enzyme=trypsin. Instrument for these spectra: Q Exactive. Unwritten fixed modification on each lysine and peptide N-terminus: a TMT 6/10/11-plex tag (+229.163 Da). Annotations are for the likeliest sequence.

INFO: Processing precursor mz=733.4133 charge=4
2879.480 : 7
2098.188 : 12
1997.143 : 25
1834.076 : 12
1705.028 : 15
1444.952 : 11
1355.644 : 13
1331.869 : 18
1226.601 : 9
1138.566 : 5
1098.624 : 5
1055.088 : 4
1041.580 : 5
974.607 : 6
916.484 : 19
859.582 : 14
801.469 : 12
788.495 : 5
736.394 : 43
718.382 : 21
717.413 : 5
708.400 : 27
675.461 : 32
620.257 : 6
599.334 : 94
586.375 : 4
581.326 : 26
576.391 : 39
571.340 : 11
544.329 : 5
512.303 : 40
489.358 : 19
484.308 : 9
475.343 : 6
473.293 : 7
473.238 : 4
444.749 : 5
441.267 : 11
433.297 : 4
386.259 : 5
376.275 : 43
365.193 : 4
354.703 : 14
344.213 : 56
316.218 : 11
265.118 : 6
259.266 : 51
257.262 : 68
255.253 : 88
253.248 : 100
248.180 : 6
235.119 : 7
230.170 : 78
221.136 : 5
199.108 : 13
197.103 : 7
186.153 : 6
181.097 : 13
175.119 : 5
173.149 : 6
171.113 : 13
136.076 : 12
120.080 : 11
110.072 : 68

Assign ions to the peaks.
b4 at 599.334, tag ion at 230.170, immonium H at 110.072, b1 at 344.213, y1 at 376.275, b5 at 736.394, b3 at 512.303, y3 at 576.391, y4 at 675.461, a5 at 708.400, b4-H2O at 581.326, y13 at 1997.143, b5-H2O at 718.382, b7-H2O at 916.484, y2 at 489.358, y8 at 1331.869, y11 at 1705.028, y6 at 859.582, int(PT-H2O) at 181.097, b10 at 1355.644, int(PT-CO) at 171.113, int(PT) at 199.108, y14 at 2098.188, y12 at 1834.076, immonium Y at 136.076, y9 at 1444.952, a1 at 316.218, b2 at 441.267, a4 at 571.340, b9 at 1226.601, a3 at 484.308, int(KD) at 473.293, int(HP) at 235.119, int(PTYEE) at 620.257, int(TY) at 265.118, y7 at 974.607, int(MIKD) at 717.413, y10^2 at 788.495, y5-NH3^2 at 386.259, int(KDA) at 544.329, int(IKD) at 586.375

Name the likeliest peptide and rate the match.
NPASHPTYEEMIKDAIVSLK (confidence 0.99)

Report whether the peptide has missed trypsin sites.
Missed sites: 1, after K13.

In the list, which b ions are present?
b1, b2, b3, b4, b5, b9 and b10.

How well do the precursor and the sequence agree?
From the calculated m/z, 733.4121, an error of +1.7 ppm follows.